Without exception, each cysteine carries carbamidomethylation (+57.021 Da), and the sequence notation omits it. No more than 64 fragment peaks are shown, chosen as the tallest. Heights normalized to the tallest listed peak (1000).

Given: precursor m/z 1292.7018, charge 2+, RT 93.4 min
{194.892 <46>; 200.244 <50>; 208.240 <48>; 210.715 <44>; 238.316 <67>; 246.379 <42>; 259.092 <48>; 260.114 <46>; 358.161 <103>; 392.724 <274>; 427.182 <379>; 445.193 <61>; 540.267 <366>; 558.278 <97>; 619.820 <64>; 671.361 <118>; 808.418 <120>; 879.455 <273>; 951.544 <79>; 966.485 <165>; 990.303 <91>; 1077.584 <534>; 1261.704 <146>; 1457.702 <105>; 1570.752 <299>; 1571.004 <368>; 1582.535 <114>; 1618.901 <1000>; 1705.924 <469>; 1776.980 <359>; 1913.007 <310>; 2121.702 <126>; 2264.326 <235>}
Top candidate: (ac)-SEVSLLHASPFIALPFVGAFVGQR
Confidence in the match: good
Formula: C122H186N30O32 | Precursor error: +1.6 ppm | Intensity explained: 57% | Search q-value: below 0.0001 | Neutral mass: 2583.389 Da | Residues whose order the peaks leave open: S1-E2, P10-I12, A13-L14, P15-R24
Ions assigned:
- y10, 1077.584
- y12, 1261.704
- y15, 1618.901
- y17, 1776.980
- b2, 259.092
- b3, 358.161
- b4, 445.193
- b5, 558.278
- b6, 671.361
- b7, 808.418
- b8, 879.455
- b9, 966.485
- b4-H2O, 427.182
- b5-H2O, 540.267

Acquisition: organism=Schistosoma mansoni. Digestion of the proteins employed trypsin.